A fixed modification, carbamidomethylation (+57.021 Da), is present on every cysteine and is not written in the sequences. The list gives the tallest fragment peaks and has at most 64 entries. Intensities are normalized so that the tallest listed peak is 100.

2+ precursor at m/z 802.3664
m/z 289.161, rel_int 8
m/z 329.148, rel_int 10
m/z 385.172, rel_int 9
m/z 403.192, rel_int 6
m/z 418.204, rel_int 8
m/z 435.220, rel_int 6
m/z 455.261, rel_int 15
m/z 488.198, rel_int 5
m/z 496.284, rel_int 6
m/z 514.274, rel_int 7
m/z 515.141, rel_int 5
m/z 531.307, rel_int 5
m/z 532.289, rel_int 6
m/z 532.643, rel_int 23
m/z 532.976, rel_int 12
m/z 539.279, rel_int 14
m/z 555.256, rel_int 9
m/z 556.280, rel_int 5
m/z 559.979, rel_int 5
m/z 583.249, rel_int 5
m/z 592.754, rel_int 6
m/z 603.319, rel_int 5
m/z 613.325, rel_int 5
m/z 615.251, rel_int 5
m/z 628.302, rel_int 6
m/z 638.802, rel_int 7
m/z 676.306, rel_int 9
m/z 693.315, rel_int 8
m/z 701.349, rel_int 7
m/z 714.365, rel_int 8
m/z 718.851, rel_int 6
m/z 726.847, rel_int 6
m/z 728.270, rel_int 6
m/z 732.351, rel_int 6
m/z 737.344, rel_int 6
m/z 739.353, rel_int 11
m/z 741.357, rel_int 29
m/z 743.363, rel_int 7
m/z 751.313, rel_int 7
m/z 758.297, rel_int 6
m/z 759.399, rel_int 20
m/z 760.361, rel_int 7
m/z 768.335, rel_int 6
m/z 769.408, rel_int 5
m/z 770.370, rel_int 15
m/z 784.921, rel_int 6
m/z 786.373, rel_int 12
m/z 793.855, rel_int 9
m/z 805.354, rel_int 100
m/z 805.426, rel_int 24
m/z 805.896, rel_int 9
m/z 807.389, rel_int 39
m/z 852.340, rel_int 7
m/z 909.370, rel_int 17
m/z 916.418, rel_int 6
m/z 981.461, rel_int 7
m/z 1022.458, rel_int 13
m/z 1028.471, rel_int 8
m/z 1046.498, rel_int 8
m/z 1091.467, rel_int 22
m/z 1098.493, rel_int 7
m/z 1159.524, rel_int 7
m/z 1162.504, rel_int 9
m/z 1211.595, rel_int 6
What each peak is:
418.20 y3
1091.47 y9
1162.50 y10
329.15 b3
1211.60 y11-CH4SO
770.37 precursor-CH4SO++
793.86 precursor-NH3++
Proposed sequence: AQELAANM(ox)GFHQDR
Estimated confidence: 0.90
Chemical formula: C66H102N22O23S
Monoisotopic mass: 1602.7209 Da
Precursor error: -1.6 ppm
Explained intensity: 11%
Measured neutral mass: 1602.718 Da

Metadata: The origin of the sample is Arabidopsis thaliana. Sample details: extract: IgG bead affinity purification, in-gel tryptic digest. Cleaved with trypsin. The experiment used maXis as its mass spectrometer.